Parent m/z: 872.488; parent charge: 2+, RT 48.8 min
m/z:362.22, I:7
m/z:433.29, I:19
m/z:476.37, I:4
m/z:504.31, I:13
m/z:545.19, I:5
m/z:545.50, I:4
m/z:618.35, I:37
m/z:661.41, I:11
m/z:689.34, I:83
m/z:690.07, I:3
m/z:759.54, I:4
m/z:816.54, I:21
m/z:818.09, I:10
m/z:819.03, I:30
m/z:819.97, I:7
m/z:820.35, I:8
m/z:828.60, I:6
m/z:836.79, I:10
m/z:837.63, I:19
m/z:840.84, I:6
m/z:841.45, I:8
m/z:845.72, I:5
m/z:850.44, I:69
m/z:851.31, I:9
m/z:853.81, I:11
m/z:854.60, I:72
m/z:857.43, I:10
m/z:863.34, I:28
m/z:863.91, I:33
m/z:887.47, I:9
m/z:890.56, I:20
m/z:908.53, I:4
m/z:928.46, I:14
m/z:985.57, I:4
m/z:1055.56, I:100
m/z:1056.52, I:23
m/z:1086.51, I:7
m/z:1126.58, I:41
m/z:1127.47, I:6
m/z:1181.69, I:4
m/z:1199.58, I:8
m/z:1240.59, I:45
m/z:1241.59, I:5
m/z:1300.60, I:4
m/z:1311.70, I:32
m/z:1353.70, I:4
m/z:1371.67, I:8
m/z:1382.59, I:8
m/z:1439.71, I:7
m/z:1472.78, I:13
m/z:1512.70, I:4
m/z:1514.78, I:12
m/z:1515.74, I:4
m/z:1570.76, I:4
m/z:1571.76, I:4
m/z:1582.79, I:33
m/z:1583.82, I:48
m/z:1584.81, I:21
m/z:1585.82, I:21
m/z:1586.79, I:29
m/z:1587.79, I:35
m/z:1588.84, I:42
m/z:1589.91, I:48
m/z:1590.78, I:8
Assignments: 545.19 (y5) | 759.54 (y7 +TI) | 816.54 (y8 +G) | 887.47 (y9 +A) | 1055.56 (y11 +PA) | 1126.58 (y12 +A) | 1240.59 (y13 +N) | 1311.70 (y14 +A) | 1382.59 (y15 +A) | 362.22 (b1 +(tmtpro)-G) | 433.29 (b2 +A) | 504.31 (b3 +A) | 618.35 (b4 +N) | 689.34 (b5 +A) | 857.43 (b7 +PA) | 928.46 (b8 +A) | 985.57 (b9 +G) | 1086.51 (b10 +T) | 1199.58 (b11 +I) | 1300.60 (b12 +T) | 1371.67 (b13 +A) | 1472.78 (b14 +T) | 1181.69 (b11-H2O) | 1353.70 (b13-H2O) | 476.37 (a3) | 661.41 (a5) | 863.34 (prec-H2O++) | 1056.52 (y11 13C) | 1127.47 (y12 13C) | 1241.59 (y13 13C)
Top hit: (tmtpro)-GAANAPAAGTITATPR - 0.99
PTMs: a TMTpro tag on the N-terminus; Monoisotopic mass: 1742.9600 Da; Bond coverage: 13 of 15; Protein: Rieske domain-containing protein (KY5_4242, A0A291QBT2); Protein's organism: Streptomyces formicae

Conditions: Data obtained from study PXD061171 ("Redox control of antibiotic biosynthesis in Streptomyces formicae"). The sample material stems from Streptomyces formicae. Experimental condition: material: whole-cell biomass; medium: SFM agar; time: 5 days growth. The peptides result from digestion with trypsin. The peptide ions were fragmented by CID; the mass spectrometer was Orbitrap Eclipse. The fragment scans are low resolution (about ±0.5 m/z).